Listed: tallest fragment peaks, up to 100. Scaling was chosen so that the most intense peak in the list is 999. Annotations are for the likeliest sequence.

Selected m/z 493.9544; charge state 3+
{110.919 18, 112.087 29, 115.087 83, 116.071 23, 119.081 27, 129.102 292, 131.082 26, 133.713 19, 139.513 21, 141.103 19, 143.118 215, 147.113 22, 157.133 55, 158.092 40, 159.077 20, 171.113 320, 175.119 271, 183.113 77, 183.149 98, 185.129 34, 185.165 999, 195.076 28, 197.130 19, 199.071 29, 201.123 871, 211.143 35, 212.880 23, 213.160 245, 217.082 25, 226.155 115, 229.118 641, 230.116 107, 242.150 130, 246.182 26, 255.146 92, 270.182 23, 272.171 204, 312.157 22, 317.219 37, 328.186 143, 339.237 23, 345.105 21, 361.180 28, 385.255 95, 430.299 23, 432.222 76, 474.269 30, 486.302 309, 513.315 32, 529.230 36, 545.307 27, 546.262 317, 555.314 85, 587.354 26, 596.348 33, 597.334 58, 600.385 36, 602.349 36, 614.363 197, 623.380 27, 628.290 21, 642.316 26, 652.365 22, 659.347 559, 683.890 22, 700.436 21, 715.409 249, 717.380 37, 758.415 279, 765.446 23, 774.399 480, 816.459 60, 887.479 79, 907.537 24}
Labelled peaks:
- y1 +R, 175.119
- y2 +P, 272.171
- y3 +L, 385.255
- y4 +T, 486.302
- y5 +Q, 614.363
- y6 +T, 715.409
- b2 +PK, 226.155
- b3 +I, 339.237
- b5 +SE, 555.314
- b6 +P, 652.365
- b7 +L, 765.446
- y1-NH3, 158.092
- y2-NH3, 255.146
- y5-H2O, 596.348
- y5-NH3, 597.334
- y8-H2O, 907.537
- imm R-NH3, 112.087
Putative IDs: {"PKISEPLTQTLPR": "near certain, 99%"}
PTMs: none | Monoisotopic mass: 1478.8457 Da | Intensity explained: 21% | Bond coverage: 10 of 12 | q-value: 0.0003 | Measured neutral mass: 1478.841 Da

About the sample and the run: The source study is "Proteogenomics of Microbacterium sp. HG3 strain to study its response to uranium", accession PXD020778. The sample under study is from Microbacterium sp. Recorded for this sample: strain: HG3. Digestion enzyme: trypsin. The peptides were measured on Q Exactive HF.